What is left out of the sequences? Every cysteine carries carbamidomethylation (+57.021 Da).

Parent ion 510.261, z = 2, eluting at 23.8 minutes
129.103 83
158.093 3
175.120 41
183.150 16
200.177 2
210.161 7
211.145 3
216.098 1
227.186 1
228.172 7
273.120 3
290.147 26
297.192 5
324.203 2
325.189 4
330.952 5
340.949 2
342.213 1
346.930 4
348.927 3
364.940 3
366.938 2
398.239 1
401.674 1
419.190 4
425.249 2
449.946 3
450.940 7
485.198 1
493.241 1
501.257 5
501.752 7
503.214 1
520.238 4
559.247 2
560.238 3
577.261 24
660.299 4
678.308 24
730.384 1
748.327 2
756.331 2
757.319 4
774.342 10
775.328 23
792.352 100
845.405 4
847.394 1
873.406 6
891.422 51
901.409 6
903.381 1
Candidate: KVNTGTEDR [99%]
PTMs: none | Chemical formula: C40H70N14O17 | Calculated monoisotopic mass: 1018.5043 Da | Matched intensity: 71% | Bonds covered: 8 of 8 | From protein: Alpha-1,3-mannosyl-glycoprotein 4-beta-N-acetylglucosaminyltransferase C (MGAT4C, Q9UBM8) | Species: Homo sapiens | Precursor neutral mass: 1018.507 Da
Ions assigned: 175.120 [y1] | 290.147 [y2] | 419.190 [y3] | 520.238 [y4] | 577.261 [y5] | 678.308 [y6] | 792.352 [y7] | 891.422 [y8] | 228.172 [b2] | 342.213 [b3] | 845.405 [b8] | 158.093 [y1-NH3] | 273.120 [y2-NH3] | 503.214 [y4-NH3] | 559.247 [y5-H2O] | 560.238 [y5-NH3] | 660.299 [y6-H2O] | 774.342 [y7-H2O] | 775.328 [y7-NH3] | 873.406 [y8-H2O] | 210.161 [b2-H2O] | 211.145 [b2-NH3] | 324.203 [b3-H2O] | 325.189 [b3-NH3] | 425.249 [b4-H2O] | 200.177 [a2] | 501.257 [p-H2O 2+] | 501.752 [p-NH3 2+] | 216.098 [int. NT]

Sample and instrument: Species: Homo sapiens. The experiment used HCD for fragmentation.